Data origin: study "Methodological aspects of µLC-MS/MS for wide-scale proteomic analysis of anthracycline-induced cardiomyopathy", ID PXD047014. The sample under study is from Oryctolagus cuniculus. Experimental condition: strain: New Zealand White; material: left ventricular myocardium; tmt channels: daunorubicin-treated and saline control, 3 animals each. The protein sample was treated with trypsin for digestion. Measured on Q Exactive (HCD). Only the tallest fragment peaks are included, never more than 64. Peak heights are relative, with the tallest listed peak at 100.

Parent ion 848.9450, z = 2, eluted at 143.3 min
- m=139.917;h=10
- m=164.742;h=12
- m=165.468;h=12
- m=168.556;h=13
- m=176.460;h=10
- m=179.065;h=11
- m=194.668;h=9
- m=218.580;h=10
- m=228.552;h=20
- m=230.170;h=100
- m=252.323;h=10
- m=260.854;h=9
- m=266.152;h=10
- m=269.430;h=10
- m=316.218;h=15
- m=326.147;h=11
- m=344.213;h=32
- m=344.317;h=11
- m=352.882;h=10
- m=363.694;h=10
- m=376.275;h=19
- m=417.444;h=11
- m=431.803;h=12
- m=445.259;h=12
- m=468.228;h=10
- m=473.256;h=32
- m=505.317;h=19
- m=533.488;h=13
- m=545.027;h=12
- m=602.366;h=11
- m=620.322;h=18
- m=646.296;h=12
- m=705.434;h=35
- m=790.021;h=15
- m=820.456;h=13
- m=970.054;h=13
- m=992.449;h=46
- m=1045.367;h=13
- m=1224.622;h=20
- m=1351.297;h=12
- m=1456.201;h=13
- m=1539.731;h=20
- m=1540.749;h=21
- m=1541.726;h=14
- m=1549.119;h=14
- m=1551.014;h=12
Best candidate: [+229.1629]-NEFEQDLSEK[+229.1629] - 0.99
Modifications: a TMT 6/10/11-plex tag on the N-terminus and a TMT 6/10/11-plex tag on K10
Calculated mass: 1695.8721 Da
Precursor error: +2.0 ppm
Cleavages seen: 7 of 9
Source protein: MICOS complex subunit MIC60 (IMMT, G1SYR9)
Organism: Oryctolagus cuniculus
Fragment assignments: tag ion at 230.170 | a1 at 316.218 | b1 at 344.213 | y1 at 376.275 | a2 at 445.259 | b2 at 473.256 | y2 at 505.317 | b3 at 620.322 | y4 at 705.434 | y5 at 820.456 | b6 at 992.449 | y8 at 1224.622